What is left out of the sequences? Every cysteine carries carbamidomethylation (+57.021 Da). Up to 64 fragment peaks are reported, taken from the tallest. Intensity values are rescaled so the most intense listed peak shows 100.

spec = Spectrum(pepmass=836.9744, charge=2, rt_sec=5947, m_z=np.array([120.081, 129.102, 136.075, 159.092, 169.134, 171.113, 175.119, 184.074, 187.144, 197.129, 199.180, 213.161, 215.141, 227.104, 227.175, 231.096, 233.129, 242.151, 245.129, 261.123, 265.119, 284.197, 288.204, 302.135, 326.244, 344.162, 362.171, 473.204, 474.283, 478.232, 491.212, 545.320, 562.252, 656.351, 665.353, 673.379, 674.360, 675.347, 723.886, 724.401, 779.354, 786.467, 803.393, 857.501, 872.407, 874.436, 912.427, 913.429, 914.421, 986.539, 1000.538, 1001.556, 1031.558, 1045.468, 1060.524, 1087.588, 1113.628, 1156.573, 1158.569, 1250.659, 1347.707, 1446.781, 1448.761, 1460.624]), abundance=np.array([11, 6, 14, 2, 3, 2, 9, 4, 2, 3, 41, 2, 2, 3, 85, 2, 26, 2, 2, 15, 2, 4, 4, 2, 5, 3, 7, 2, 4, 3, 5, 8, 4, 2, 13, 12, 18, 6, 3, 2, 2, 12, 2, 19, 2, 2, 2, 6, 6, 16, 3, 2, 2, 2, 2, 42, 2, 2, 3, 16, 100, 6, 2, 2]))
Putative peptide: ILVPYTEALQAWLR
Match confidence: very high
Elemental formula: C80H125N19O20; Theoretical neutral mass: 1671.9348 Da; Error: -0.3 ppm; Intensity explained: 85%; Protein: Vitellogenin domain-containing protein (pum2, A0A8C4GTF6); Species: Dicentrarchus labrax; Observed mass: 1671.934 Da; Stretches of unproven order: none
Fragment annotation: 1347.707 [y11+], 227.175 [b2+], 1087.588 [y9+], 199.180 [a2+], 233.129 [internal PY-CO], 857.501 [y7+], 674.360 [y11++], 986.539 [y8+], 1250.659 [y10+], 261.123 [internal PY], 136.075 [imm. Y], 665.353 [y11-H2O++], 673.379 [y5+], 786.467 [y6+], 175.119 [y1+], 545.320 [y4+], 362.171 [internal PYT], 1446.781 [y12+], 326.244 [b3+], 491.212 [internal PYTE], 562.252 [internal PYTEA], 474.283 [y3+], 288.204 [y2+], 197.129 [internal VP], 169.134 [internal VP-CO], 344.162 [internal PYT-H2O], 723.886 [y12++], 656.351 [y5-NH3+], 213.161 [internal LV], 265.119 [internal YT], 159.092 [imm. W], 231.096 [internal TE], 242.151 [internal LQ], 302.135 [internal TEA]

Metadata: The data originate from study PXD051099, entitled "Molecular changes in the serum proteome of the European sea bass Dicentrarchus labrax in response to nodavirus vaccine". Taxonomy: Dicentrarchus labrax. Recorded for this sample: material: blood serum. Peptides were produced with trypsin as the protease. Spectra were acquired on Orbitrap Exploris 480.